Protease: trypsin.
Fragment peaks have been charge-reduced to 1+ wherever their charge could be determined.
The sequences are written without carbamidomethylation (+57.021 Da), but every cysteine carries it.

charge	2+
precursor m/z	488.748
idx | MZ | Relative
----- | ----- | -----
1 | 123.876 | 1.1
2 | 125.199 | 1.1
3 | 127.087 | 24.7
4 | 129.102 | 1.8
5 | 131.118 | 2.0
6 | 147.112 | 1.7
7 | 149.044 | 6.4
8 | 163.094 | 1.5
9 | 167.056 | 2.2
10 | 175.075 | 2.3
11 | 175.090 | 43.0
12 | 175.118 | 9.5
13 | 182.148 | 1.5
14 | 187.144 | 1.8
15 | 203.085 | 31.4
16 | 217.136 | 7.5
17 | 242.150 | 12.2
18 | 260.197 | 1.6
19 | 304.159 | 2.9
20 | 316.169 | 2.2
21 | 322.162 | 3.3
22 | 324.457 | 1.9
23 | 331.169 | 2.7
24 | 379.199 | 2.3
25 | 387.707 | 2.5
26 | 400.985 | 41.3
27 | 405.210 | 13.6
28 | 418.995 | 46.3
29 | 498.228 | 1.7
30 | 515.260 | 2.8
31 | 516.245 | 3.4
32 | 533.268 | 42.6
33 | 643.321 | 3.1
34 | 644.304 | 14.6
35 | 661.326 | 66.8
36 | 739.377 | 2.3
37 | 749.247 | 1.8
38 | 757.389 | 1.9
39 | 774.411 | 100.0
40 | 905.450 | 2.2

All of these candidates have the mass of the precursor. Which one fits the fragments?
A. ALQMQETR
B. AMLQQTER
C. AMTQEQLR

Choice B, AMLQQTER.

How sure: 99%
Ions assigned: y1+ 175.118; y2+ 304.159; y3+ 405.210; y4+ 533.268; y5+ 661.326; y5++ 331.169; y6+ 774.411; y6++ 387.707; y7+ 905.450; b2+ 203.085; b3+ 316.169; y4-H2O+ 515.260; y4-NH3+ 516.245; y5-H2O+ 643.321; y5-NH3+ 644.304; y5-H2O++ 322.162; y6-NH3+ 757.389; y6-NH3++ 379.199; a2+ 175.090; internal LQ 242.150